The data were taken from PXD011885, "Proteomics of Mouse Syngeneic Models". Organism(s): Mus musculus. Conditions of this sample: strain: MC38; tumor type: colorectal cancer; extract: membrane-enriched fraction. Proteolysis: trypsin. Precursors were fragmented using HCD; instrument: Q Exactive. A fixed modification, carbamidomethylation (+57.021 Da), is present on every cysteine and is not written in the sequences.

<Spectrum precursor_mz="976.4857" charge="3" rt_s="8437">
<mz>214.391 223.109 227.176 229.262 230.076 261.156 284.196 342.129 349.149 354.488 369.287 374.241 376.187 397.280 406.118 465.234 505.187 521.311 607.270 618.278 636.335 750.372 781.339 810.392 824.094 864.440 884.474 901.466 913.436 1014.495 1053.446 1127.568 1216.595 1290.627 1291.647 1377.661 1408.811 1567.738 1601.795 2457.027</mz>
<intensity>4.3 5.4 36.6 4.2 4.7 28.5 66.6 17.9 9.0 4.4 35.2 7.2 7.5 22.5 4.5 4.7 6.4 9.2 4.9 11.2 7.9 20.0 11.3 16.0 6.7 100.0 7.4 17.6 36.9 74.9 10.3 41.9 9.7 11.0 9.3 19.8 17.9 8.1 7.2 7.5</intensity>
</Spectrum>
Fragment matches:
y2 +NK 261.156
y3 +I 374.241
y4 +F 521.311
y5 +D 636.335
y6 +N 750.372
y7 +Y 913.436
y8 +T 1014.495
y9 +L 1127.568
y10 +Y 1290.627
y11 +S 1377.661
b2 +LL 227.176
b3 +G 284.196
b4 +L 397.280
b8 901.466
a4 369.287
int. ND 230.076
int. PED 342.129
int. YGQ 349.149
int. DFI 376.187
int. TSYL 465.234
int. PEDYL 618.278
int. PEDYLY 781.339
Ranking:
* LLGLPEDYLYGQSTSYLTYNDFINK	almost certain, 99%
Theoretical neutral mass: 2926.4277 Da
Precursor error: +2.6 ppm
Matched intensity: 68%
Source protein: DNA topoisomerase 2-alpha (Top2a, Q01320)
Stretches of unproven order: P5-Y8, L9-T14, N24-K25